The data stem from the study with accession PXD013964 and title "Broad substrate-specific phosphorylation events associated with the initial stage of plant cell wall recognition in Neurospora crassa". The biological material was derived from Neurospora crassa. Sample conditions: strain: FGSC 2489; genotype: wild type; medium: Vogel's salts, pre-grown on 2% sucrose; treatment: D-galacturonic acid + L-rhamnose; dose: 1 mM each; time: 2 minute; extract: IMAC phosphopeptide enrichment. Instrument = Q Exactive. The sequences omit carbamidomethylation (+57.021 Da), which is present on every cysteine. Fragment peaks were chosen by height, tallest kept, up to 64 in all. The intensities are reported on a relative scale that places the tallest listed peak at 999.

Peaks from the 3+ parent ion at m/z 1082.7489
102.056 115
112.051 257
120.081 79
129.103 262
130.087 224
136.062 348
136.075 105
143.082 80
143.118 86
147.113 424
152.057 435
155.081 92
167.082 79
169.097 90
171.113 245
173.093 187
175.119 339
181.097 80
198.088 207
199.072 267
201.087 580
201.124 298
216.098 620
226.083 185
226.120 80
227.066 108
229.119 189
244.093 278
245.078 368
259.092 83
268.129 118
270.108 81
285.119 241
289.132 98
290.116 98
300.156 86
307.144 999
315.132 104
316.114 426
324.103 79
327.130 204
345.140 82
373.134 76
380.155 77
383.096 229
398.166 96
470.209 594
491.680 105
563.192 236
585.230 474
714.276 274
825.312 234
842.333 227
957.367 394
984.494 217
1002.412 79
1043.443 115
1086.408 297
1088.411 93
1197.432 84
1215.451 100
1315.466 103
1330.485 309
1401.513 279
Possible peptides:
1) TNS(+79.97)PTSSSSAAEDIAENTADEEDQEDYCK with an M+2 precursor [good]
PTMs: phosphorylation on S3
Elemental formula: C124H191N34O64PS
Calculated monoisotopic mass: 3243.2195 Da
Order taken from the database: T1-N2, P4-D13, I14-T18
Peak annotations: 147.113 y1, 307.144 y2, 470.209 y3, 585.230 y4, 714.276 y5, 842.333 y6, 957.367 y7, 1086.408 y8, 1215.451 y9, 1330.485 y10, 1401.513 y11, 216.098 b2, 383.096 b3, 1315.466 b13, 129.103 y1-H2O, 130.087 y1-NH3, 289.132 y2-H2O, 290.116 y2-NH3, 825.312 y6-NH3, 1197.432 y9-H2O, 198.088 b2-H2O, 199.072 b2-NH3, 285.119 b3-H3PO4, 563.192 b5-H2O, 143.082 internal-AA, 155.081 internal-TA-H2O, 173.093 internal-TA, 201.087 internal-AE, 201.124 internal-DI-CO, 226.083 internal-EN-H2O, 227.066 internal-ED-H2O, 229.119 internal-DI, 244.093 internal-EN, 245.078 internal-ED, 259.092 internal-EE, 300.156 internal-DIA, 315.132 internal-AEN, 316.114 internal-AED, 324.103 internal-YC, 327.130 internal-ENT-H2O, 345.140 internal-ENT, 373.134 internal-EDQ, 102.056 Imm-E, 136.075 Imm-Y